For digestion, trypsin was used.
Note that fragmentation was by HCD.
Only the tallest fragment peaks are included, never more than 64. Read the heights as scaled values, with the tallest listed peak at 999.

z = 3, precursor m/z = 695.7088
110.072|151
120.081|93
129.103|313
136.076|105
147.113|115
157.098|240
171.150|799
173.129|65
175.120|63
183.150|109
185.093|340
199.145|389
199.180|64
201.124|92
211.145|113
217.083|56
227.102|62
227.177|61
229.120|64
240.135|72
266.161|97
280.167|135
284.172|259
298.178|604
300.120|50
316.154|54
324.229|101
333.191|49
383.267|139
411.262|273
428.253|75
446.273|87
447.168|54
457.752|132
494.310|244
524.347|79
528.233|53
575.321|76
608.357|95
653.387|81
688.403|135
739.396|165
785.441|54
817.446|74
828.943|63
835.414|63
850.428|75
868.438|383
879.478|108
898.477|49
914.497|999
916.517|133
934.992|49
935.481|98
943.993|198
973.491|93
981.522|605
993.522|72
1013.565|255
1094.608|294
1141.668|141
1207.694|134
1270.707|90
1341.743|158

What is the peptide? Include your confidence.
* VVETSEVAEKVPELEIASR, confident, 99%

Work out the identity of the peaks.
175.120  y1 +R
333.191  y3 +AS
446.273  y4 +I
575.321  y5 +E
688.403  y6 +L
817.446  y7 +E
914.497  y8 +P
457.752  y8²⁺
1013.565  y9 +V
1141.668  y10 +K
1270.707  y11 +E
1341.743  y12 +A
785.441  y14²⁺ +EV
828.943  y15²⁺ +S
879.478  y16²⁺ +T
943.993  y17²⁺ +E
993.522  y18²⁺ +V
199.145  b2 +VV
934.992  y17-H2O²⁺
935.481  y17-NH3²⁺
171.150  a2
201.124  internal VE-CO
217.083  internal SE
227.102  internal PE
229.120  internal VE
316.154  internal SEV
428.253  internal VAEK

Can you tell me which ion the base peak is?
m/z 914.497 is labelled y8, which refers to the last 8 residues (PELEIASR), charge 1+.

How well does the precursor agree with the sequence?
The computed m/z is 695.7073; the error is therefore +2.1 ppm.

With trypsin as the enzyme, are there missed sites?
1; cleavage was missed after K10.

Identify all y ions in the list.
y1, y3, y4, y5, y6, y7, y8, y9, y10, y11, y12, y14, y15, y16, y17 and y18.